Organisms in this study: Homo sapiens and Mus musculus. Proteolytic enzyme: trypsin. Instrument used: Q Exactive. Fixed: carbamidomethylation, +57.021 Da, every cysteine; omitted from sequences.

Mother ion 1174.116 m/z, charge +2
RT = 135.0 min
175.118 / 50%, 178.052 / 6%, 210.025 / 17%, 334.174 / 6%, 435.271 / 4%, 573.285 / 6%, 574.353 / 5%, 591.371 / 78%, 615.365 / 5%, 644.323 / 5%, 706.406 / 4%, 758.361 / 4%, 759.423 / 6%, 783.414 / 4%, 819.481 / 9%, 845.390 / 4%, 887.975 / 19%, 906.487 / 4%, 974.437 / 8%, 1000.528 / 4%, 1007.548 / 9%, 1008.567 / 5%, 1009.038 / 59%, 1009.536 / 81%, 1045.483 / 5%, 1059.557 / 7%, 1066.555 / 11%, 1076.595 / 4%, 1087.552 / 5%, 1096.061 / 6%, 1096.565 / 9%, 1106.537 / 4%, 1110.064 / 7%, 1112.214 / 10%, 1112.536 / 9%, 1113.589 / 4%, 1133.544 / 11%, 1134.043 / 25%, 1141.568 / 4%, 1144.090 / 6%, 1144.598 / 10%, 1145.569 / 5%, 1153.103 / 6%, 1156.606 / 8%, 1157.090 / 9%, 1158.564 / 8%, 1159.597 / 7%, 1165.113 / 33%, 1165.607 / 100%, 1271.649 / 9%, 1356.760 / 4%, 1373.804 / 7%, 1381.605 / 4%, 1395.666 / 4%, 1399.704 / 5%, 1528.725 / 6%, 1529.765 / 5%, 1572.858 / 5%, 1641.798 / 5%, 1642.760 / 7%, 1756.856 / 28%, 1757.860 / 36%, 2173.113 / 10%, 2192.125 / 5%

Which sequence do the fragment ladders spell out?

The precursor ion (m/z 1174.116, charge 2+) has a neutral mass of 2346.217 Da.

Series: y; read from: C-terminus; start: water plus a proton (19.018):
y1 175.118: +156.100 = R
y? 591.371: +416.253 = an unassigned stretch
y? 706.406: +115.035 = D
y? 819.481: +113.075 = L/I
y? 1076.595: +257.114 = a gap that may be A + W, or E + Q (this step gives no order)
y? 1373.804: +297.209 = an unassigned stretch
Subtracting the last y ion from MH+: 973.42 = an unassigned stretch

Series: b; read from: N-terminus; start: a proton (1.007):
b? 573.285: +572.278 = an unassigned stretch
b? 644.323: +71.038 = A
b? 758.361: +114.038 = N
b? 845.390: +87.029 = S
b? 974.437: +129.047 = E
b? 1045.483: +71.046 = A
b? 1158.564: +113.081 = L/I
b? 1271.649: +113.085 = L/I
b? 1399.704: +128.055 = Q
b? 1756.856: +357.152 = an unassigned stretch
b? 2173.113: +416.257 = an unassigned stretch
From the last b ion up to MH+ less water: 156.10 = R

Given the precursor mass, the b ion at 1399.704 and the y ion at 819.481 break bonds that are 129.05 apart: E

Sequence with mass gaps: {572.278}ANSEALLQELD{416.257}R. Any L could be I.

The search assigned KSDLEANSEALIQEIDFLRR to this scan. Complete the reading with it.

The gap of 572.278 is KSDLE, calculated 572.281.
The gap of 416.257 is FLR, calculated 416.254.
Whole peptide: calculated 2346.218 Da, measured 2346.217.

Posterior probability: 0.99
Fragment assignments: 1165.607 -> precursor-NH3^2; 1009.536 -> y17^2 isotope; 591.371 -> y4; 1009.038 -> y17^2; 175.118 -> y1; 1757.860 -> b16 isotope; 1165.113 -> precursor-H2O^2; 1756.856 -> b16; 887.975 -> y15^2; 1066.555 -> y18^2; 2173.113 -> b19; 1271.649 -> b12; 819.481 -> y6; 974.437 -> b9; 1158.564 -> b11; 1110.064 -> y19^2; 1059.557 -> y8-NH3; 1373.804 -> y11; 1528.725 -> b14; 573.285 -> b5; 1045.483 -> b10; 574.353 -> y4-NH3; 1399.704 -> b13; 644.323 -> b6; 1572.858 -> y13-NH3; 1076.595 -> y8; 1000.528 -> y17-NH3^2; 1356.760 -> y11-NH3; 758.361 -> b7; 706.406 -> y5; 845.390 -> b8